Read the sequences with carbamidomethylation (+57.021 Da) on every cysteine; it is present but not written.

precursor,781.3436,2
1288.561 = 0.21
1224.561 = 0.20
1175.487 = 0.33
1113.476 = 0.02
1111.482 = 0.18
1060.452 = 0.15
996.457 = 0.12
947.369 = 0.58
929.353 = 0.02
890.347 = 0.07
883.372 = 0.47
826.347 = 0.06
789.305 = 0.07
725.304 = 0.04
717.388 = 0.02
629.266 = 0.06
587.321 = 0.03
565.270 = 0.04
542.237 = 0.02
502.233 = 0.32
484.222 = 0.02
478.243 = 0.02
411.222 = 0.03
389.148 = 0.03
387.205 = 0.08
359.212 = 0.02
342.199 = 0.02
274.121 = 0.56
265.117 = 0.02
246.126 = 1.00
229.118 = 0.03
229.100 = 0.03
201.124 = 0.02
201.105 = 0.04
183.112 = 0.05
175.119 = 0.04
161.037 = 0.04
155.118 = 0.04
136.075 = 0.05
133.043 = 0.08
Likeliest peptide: CIIDIGTCSGYM(ox)R (99%)
Elemental formula: C63H104N18O22S3 | Precursor mass error: -0.5 ppm | Cleavages seen: 9 of 12 | Residues whose order the peaks leave open: C1-I2, G10-M12
Assigned peaks:
y1 175.119
y4 542.237
y5 629.266
y6 789.305
y7 890.347
y8 947.369
y9 1060.452
y10 1175.487
y11 1288.561
b2 274.121
b3 387.205
b4 502.233
y4-CH4SO 478.243
y5-CH4SO 565.270
y6-CH4SO 725.304
y7-CH4SO 826.347
y8-CH4SO 883.372
y8-H2O 929.353
y9-CH4SO 996.457
y10-CH4SO 1111.482
y11-CH4SO 1224.561
b4-H2O 484.222
a1 133.043
a2 246.126
a3 359.212
internal ID-CO 201.124
internal ID 229.118
internal IID 342.199
immonium Y 136.075

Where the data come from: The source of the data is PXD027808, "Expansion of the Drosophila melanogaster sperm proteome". The sample is from Drosophila melanogaster. The peptides result from digestion with trypsin. The measurements were made on Q Exactive.